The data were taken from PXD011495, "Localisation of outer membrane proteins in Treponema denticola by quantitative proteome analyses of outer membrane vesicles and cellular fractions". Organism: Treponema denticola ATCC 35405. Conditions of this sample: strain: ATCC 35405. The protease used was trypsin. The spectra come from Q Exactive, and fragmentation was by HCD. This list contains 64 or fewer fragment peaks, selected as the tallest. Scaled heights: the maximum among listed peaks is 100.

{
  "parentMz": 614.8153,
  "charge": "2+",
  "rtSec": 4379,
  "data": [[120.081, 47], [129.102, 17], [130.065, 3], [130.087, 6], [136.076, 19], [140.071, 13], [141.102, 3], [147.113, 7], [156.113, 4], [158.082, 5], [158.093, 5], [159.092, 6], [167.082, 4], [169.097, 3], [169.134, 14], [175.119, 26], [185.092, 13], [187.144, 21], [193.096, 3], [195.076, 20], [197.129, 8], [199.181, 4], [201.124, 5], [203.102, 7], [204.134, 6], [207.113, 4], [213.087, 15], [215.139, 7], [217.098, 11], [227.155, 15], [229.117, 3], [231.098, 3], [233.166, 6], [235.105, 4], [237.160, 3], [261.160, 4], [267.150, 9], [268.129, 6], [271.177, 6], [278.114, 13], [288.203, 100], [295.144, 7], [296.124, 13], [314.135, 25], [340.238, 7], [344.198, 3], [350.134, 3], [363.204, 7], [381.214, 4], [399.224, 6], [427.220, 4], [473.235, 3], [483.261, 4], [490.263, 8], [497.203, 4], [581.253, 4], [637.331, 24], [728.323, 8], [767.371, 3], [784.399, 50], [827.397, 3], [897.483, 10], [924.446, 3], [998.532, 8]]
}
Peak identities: F immonium at 120.081, y1-17 at 158.093, y1 at 175.119, int TI-28 at 187.144, int TI-18 at 197.129, int DI-28 at 201.124, a2 at 203.102, b2-18 at 213.087, int TI at 215.139, int DI at 229.117, b2 at 231.098, int IF-28 at 233.166, int IF at 261.160, int FF-28 at 267.150, y2-17 at 271.177, y2 at 288.203, int FF at 295.144, b3-18 at 314.135, int FSD at 350.134, b4-18 at 427.220, y4-17 at 473.235, y4 at 490.263, int FFSD at 497.203, y5 at 637.331, y6-17 at 767.371, y6 at 784.399, y7 at 897.483, y8 at 998.532
Putative IDs:
1. ETTIFFSDIR, very high
Mods: none
Mass error: +2.0 ppm
Matched intensity: 61%
Backbone bonds with an ion: 7 of 9
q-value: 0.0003
Species: Treponema denticola